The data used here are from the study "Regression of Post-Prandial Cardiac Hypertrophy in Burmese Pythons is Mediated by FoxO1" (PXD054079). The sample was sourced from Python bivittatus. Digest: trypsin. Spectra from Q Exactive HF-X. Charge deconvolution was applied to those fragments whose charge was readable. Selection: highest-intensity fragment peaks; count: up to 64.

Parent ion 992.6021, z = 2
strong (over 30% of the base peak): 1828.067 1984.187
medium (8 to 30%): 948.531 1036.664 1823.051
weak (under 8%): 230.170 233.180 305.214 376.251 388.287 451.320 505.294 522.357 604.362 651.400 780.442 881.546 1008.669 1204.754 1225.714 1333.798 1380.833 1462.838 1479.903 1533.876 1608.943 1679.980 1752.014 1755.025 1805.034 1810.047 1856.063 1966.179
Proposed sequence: (tmtpro)-AEVK(tmtpro)PAEEAK(tmtpro) (99%)
Modified residues: a TMTpro tag on the N-terminus, a TMTpro tag on K4 and a TMTpro tag on K10
Theoretical neutral mass: 1983.1822 Da
Explained intensity: 71%
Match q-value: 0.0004
Organism: Python bivittatus
Measured neutral mass: 1983.190 Da
Peak identities:
mz,ion
1984.187,precursor
948.531,y6
1036.664,b4
1380.833,y7
505.294,b2
451.320,y1
1462.838,b8
604.362,b3
1608.943,y9
305.214,whole tag
522.357,y2
1533.876,b9
1479.903,y8
376.251,b1
1333.798,b7
1008.669,a4
651.400,y3
1204.754,b6
780.442,y4